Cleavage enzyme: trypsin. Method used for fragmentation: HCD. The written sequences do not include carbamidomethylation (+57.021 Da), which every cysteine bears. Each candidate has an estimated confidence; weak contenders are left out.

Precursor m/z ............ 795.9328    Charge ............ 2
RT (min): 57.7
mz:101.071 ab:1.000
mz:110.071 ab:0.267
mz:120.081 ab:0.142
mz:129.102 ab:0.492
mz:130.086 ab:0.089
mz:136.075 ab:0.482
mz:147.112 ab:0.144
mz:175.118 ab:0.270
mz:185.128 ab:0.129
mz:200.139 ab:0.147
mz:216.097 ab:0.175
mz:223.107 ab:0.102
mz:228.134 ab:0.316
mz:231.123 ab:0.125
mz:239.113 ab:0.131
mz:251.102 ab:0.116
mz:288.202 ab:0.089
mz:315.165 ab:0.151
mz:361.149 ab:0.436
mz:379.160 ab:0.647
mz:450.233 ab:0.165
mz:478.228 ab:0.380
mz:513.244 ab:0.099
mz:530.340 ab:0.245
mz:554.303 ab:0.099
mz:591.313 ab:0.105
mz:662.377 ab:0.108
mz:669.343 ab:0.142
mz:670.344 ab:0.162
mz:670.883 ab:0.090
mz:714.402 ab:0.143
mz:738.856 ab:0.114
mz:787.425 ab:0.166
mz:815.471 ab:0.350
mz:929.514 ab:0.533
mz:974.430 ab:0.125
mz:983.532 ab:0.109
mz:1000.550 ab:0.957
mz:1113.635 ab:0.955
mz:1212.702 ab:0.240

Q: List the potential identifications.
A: YSQVLANGLDNKLR
Estimated probability: 99%
Alternatives: none close

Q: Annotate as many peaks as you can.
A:
175.118,y(1)+
288.202,y(2)+
530.340,y(4)+
815.471,y(7)+
929.514,y(8)+
1000.550,y(9)+
1113.635,y(10)+
1212.702,y(11)+
670.883,y(12)++
714.402,y(13)++
251.102,b(2)+
379.160,b(3)+
478.228,b(4)+
591.313,b(5)+
983.532,y(9)-NH3+
662.377,y(12)-NH3++
361.149,b(3)-H2O+
223.107,a(2)+
450.233,a(4)+
787.425,p-NH3++
185.128,internal-LA
200.139,internal-QV-CO
216.097,internal-SQ
228.134,internal-QV
315.165,internal-SQV
101.071,imm Q
136.075,imm Y

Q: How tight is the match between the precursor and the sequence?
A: The expected m/z is 795.9336, making the error -0.9 ppm.

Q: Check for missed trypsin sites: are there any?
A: Missed cleavages: 1; C-terminal to K12.

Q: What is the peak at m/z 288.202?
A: m/z 288.202 = y(2)+; the last 2 residues (LR), charge 1+.